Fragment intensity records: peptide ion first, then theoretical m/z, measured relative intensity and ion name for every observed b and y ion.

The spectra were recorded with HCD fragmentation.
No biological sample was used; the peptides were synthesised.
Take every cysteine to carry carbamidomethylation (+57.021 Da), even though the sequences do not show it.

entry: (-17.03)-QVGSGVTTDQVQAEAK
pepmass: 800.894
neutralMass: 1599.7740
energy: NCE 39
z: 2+
peak_list:
- mass: 211.108
  h: 100
  label: "b2+"
- mass: 218.150
  h: 88
  label: "y2+"
- mass: 418.230
  h: 84
  label: "y4+"
- mass: 412.183
  h: 70
  label: "b5+"
- mass: 546.288
  h: 61
  label: "y5+"
- mass: 147.113
  h: 59
  label: "y1+"
- mass: 268.129
  h: 58
  label: "b3+"
- mass: 355.161
  h: 53
  label: "b4+"
- mass: 1090.537
  h: 51
  label: "y10+"
- mass: 645.357
  h: 37
  label: "y6+"
- mass: 989.490
  h: 33
  label: "y9+"
- mass: 347.193
  h: 32
  label: "y3+"
- mass: 888.442
  h: 32
  label: "y8+"
- mass: 773.415
  h: 22
  label: "y7+"
- mass: 511.251
  h: 21
  label: "b6+"
- mass: 612.299
  h: 17
  label: "b7+"

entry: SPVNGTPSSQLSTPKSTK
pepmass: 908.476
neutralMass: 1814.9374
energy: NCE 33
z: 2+
peak_list:
- mass: 1260.679
  h: 100
  label: "y12+"
- mass: 560.340
  h: 58
  label: "y5+"
- mass: 1418.749
  h: 19
  label: "y14+"
- mass: 284.160
  h: 18
  label: "b3+"
- mass: 748.420
  h: 18
  label: "y7+"
- mass: 185.092
  h: 17
  label: "b2+"
- mass: 556.273
  h: 14
  label: "b6+"
- mass: 335.193
  h: 12
  label: "y3+"
- mass: 398.203
  h: 12
  label: "b4+"
- mass: 455.225
  h: 11
  label: "b5+"
- mass: 630.843
  h: 11
  label: "y12++"
- mass: 661.388
  h: 11
  label: "y6+"
- mass: 861.504
  h: 10
  label: "y8+"
- mass: 1532.792
  h: 10
  label: "y15+"
- mass: 766.899
  h: 9
  label: "y15++"
- mass: 864.960
  h: 6
  label: "y17++"
- mass: 989.563
  h: 6
  label: "y9+"
- mass: 1361.727
  h: 4
  label: "y13+"
- mass: 248.160
  h: 3
  label: "y2+"
- mass: 1076.595
  h: 3
  label: "y10+"
- mass: 1631.860
  h: 3
  label: "y16+"
- mass: 147.113
  h: 2
  label: "y1+"

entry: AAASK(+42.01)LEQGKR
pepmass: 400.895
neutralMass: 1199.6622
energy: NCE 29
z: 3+
peak_list:
- mass: 730.421
  h: 100
  label: "y6+"
- mass: 494.283
  h: 92
  label: "y8++"
- mass: 617.337
  h: 84
  label: "y5+"
- mass: 529.801
  h: 82
  label: "y9++"
- mass: 143.081
  h: 74
  label: "b2+"
- mass: 450.767
  h: 48
  label: "y7++"
- mass: 488.294
  h: 41
  label: "y4+"
- mass: 360.235
  h: 28
  label: "y3+"
- mass: 175.119
  h: 26
  label: "y1+"
- mass: 565.320
  h: 22
  label: "y10++"
- mass: 365.714
  h: 15
  label: "y6++"
- mass: 900.526
  h: 13
  label: "y7+"
- mass: 987.558
  h: 9
  label: "y8+"
- mass: 713.383
  h: 8
  label: "b7+"
- mass: 214.119
  h: 6
  label: "b3+"
- mass: 236.132
  h: 3
  label: "b5++"
- mass: 303.214
  h: 3
  label: "y2+"
- mass: 309.172
  h: 1
  label: "y5++"

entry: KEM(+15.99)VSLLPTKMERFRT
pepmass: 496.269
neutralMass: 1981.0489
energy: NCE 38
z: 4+
peak_list:
- mass: 583.311
  h: 100
  label: "y9++"
- mass: 534.785
  h: 24
  label: "y8++"
- mass: 120.066
  h: 17
  label: "y1+"
- mass: 704.365
  h: 17
  label: "b6+"
- mass: 484.261
  h: 16
  label: "y7++"
- mass: 591.281
  h: 11
  label: "b5+"
- mass: 389.210
  h: 10
  label: "y9+++"
- mass: 639.853
  h: 10
  label: "y10++"
- mass: 504.249
  h: 5
  label: "b4+"
- mass: 405.180
  h: 4
  label: "b3+"
- mass: 696.395
  h: 4
  label: "y11++"
- mass: 296.144
  h: 3
  label: "b5++"
- mass: 420.213
  h: 3
  label: "y6++"
- mass: 423.235
  h: 3
  label: "y3+"
- mass: 258.145
  h: 2
  label: "b2+"
- mass: 276.167
  h: 2
  label: "y2+"
- mass: 290.172
  h: 2
  label: "y4++"
- mass: 739.911
  h: 2
  label: "y12++"
- mass: 789.445
  h: 2
  label: "y13++"
- mass: 579.336
  h: 1
  label: "y4+"

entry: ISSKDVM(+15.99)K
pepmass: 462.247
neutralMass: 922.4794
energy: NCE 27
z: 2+
peak_list:
- mass: 405.705
  h: 100
  label: "y7++"
- mass: 810.403
  h: 61
  label: "y7+"
- mass: 723.371
  h: 45
  label: "y6+"
- mass: 201.123
  h: 34
  label: "b2+"
- mass: 147.113
  h: 33
  label: "y1+"
- mass: 362.189
  h: 29
  label: "y6++"
- mass: 393.217
  h: 14
  label: "y3+"
- mass: 508.244
  h: 11
  label: "y4+"
- mass: 531.277
  h: 11
  label: "b5+"
- mass: 636.339
  h: 8
  label: "y5+"
- mass: 777.381
  h: 8
  label: "b7+"
- mass: 294.148
  h: 5
  label: "y2+"
- mass: 318.673
  h: 4
  label: "y5++"
- mass: 630.346
  h: 3
  label: "b6+"

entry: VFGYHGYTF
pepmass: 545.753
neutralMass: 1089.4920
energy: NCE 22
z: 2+
peak_list:
- mass: 844.362
  h: 100
  label: "y7+"
- mass: 166.086
  h: 65
  label: "y1+"
- mass: 925.420
  h: 46
  label: "b8+"
- mass: 991.431
  h: 43
  label: "y8+"
- mass: 247.144
  h: 32
  label: "b2+"
- mass: 824.373
  h: 29
  label: "b7+"
- mass: 267.134
  h: 26
  label: "y2+"
- mass: 496.219
  h: 14
  label: "y8++"
- mass: 463.214
  h: 13
  label: "b8++"
- mass: 604.288
  h: 6
  label: "b5+"
- mass: 624.278
  h: 4
  label: "y5+"
- mass: 787.341
  h: 4
  label: "y6+"